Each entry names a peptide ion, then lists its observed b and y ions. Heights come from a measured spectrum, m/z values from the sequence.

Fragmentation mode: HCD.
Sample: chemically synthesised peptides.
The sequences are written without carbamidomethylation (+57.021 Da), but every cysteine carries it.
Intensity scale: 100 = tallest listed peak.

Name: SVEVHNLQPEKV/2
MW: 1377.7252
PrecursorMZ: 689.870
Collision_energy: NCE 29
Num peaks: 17
187.1077 35 b2
316.1503 51 b3
415.2187 9 b4
482.7642 41 y8++
532.2984 20 y9++
552.2776 29 b5
567.2829 8 b10++
596.8196 18 y10++
600.3351 84 y5
646.3539 2 y11++
666.3206 45 b6
713.4192 22 y6
779.4046 100 b7
827.4622 30 y7
964.5211 33 y8
1063.5895 6 y9
1192.6321 6 y10

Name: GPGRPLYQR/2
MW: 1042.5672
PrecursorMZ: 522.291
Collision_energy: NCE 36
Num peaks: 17
155.0815 12 b2
175.1190 40 y1
212.1030 5 b3
303.1775 5 y2
338.6925 2 y5++
368.2041 23 b4
371.2057 4 b7++
416.7430 3 y6++
435.2350 3 b8++
445.2538 3 y7++
466.2408 5 y3
493.7802 3 y8++
578.3409 11 b6
579.3250 6 y4
676.3777 100 y5
741.4042 17 b7
869.4628 16 b8

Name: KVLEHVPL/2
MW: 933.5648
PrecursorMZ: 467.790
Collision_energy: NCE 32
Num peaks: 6
229.1547 100 y2
304.1818 4 b5++
328.2231 2 y3
470.2973 3 b4
607.3562 17 b5
706.4246 24 b6

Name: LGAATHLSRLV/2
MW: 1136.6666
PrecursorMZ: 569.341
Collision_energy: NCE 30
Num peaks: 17
118.0863 34 y1
171.1128 25 b2
242.1499 29 b3
313.1870 14 b4
362.7269 38 y6++
413.2507 29 y7++
448.7693 32 y8++
454.2591 53 b9++
474.3035 50 y4
484.2878 52 y9++
510.8011 36 b10++
512.7985 69 y10++
587.3875 61 y5
664.3777 26 b7
724.4464 100 y6
825.4941 47 y7
896.5312 23 y8

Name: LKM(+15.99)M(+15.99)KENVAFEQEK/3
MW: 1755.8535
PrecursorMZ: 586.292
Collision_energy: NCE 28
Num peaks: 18
147.1128 28 y1
242.1863 20 b2
276.1554 8 y2
397.2010 10 b6++
404.2140 5 y3
454.2224 8 b7++
503.7567 29 b8++
533.2566 18 y4
539.2752 24 b9++
611.3091 10 y10++
677.3307 7 b11++
680.3250 70 y5
684.8268 11 y11++
751.3621 100 y6
758.3445 72 y12++
822.3920 6 y13++
850.4305 16 y7
964.4734 10 y8

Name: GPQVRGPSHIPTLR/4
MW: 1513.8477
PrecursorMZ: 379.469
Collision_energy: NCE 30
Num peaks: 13
155.0815 5 b2
175.1190 11 y1
243.6554 26 y4++
283.1401 1 b3
288.2030 5 y2
382.2085 5 b4
389.2507 19 y3
458.7410 12 b9++
486.3035 100 y4
538.3096 2 b5
599.3875 5 y5
779.4158 8 b8
916.4748 1 b9

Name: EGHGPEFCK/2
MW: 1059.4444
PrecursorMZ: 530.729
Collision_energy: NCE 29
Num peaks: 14
147.1128 17 y1
307.1435 23 y2
324.1302 32 b3
381.1517 14 b4
437.6974 100 y7++
454.2119 18 y3
466.2082 22 y8++
583.2545 2 y4
607.2471 7 b6
680.3073 32 y5
737.3287 83 y6
754.3155 13 b7
874.3876 3 y7
914.3461 12 b8

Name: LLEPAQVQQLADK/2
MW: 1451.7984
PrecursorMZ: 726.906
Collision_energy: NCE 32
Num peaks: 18
147.1128 9 y1
227.1754 88 b2
262.1397 17 y2
333.1768 21 y3
356.2180 9 b3
446.2609 13 y4
465.2562 2 y8++
500.7747 2 y9++
549.3011 79 y10++
574.3195 15 y5
613.8224 1 y11++
702.3781 30 y6
801.4465 36 y7
929.5051 21 y8
1000.5422 20 y9
1097.5950 100 y10
1226.6376 18 y11
1339.7216 1 y12

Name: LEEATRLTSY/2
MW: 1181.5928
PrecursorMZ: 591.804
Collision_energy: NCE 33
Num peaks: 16
182.0812 23 y1
243.1339 50 b2
269.1132 22 y2
350.6848 2 b6++
370.1609 2 y3
372.1765 7 b3
443.2137 1 b4
639.3461 7 y5
700.3624 8 b6
740.3937 21 y6
811.4308 38 y7
813.4465 5 b7
914.4942 11 b8
940.4734 100 y8
1001.5262 5 b9
1069.5160 24 y9

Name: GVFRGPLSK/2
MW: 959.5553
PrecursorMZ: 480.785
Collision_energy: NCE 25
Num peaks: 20
147.1128 48 y1
157.0972 12 b2
234.1448 72 y2
259.1477 1 b5++
304.1656 1 b3
307.6741 3 b6++
347.2289 3 y3
364.2161 3 b7++
402.7400 28 y7++
407.7321 8 b8++
444.2816 3 y4
452.2742 9 y8++
460.2667 15 b4
501.3031 14 y5
517.2881 8 b5
614.3409 3 b6
657.4042 5 y6
727.4250 100 b7
804.4727 33 y7
814.4570 69 b8

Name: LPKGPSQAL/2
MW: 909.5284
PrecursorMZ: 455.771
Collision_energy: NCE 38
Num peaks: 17
132.1019 100 y1
203.1390 49 y2
211.1441 12 b2
290.6763 2 b6++
331.1976 3 y3
339.2391 10 b3
354.7056 2 b7++
396.2605 12 b4
399.2294 7 y8++
493.3133 3 b5
515.2824 10 y5
572.3038 14 y6
580.3453 14 b6
700.3988 28 y7
708.4039 25 b7
779.4410 15 b8
797.4516 41 y8

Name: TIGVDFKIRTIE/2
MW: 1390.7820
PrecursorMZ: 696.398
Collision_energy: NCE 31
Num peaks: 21
215.1390 52 b2
272.1605 45 b3
371.2289 11 b4
453.7740 13 y7++
486.2558 8 b5
511.2875 13 y8++
515.8058 10 b9++
518.2933 25 y4
560.8217 8 y9++
566.3297 13 b10++
589.3324 100 y10++
622.8717 14 b11++
631.3774 27 y5
645.8745 22 y11++
759.4723 22 y6
874.5033 11 b8
906.5407 39 y7
1021.5677 66 y8
1030.6044 9 b9
1120.6361 8 y9
1177.6576 92 y10

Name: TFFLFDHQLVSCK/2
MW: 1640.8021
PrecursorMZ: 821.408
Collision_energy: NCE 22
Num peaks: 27
147.1128 12 y1
249.1234 30 b2
307.1435 19 y2
394.1755 92 y3
396.1918 51 b3
493.2439 20 y4
493.7398 3 y8++
509.2758 23 b4
567.2740 8 y9++
606.3279 11 y5
623.8161 31 y10++
656.3442 9 b5
697.3503 100 y11++
734.3865 18 y6
770.8845 11 y12++
771.3712 19 b6
871.4454 36 y7
908.4301 11 b7
986.4724 44 y8
1036.4886 10 b8
1133.5408 54 y9
1149.5728 22 b9
1246.6249 21 y10
1248.6411 63 b10
1335.6732 10 b11
1393.6932 12 y11
1495.7039 8 b12

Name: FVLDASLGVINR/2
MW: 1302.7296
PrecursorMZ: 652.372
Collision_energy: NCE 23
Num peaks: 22
175.1190 5 y1
247.1441 69 b2
289.1619 10 y2
360.2282 15 b3
402.2459 21 y3
475.2551 15 b4
501.3144 8 y4
529.3036 30 y10++
546.2922 15 b5
558.3358 70 y5
578.8379 2 y11++
633.3243 11 b6
671.4199 25 y6
746.4083 9 b7
758.4519 48 y7
803.4298 5 b8
829.4890 29 y8
902.4982 8 b9
944.5160 62 y9
1015.5823 2 b10
1057.6000 100 y10
1156.6685 2 y11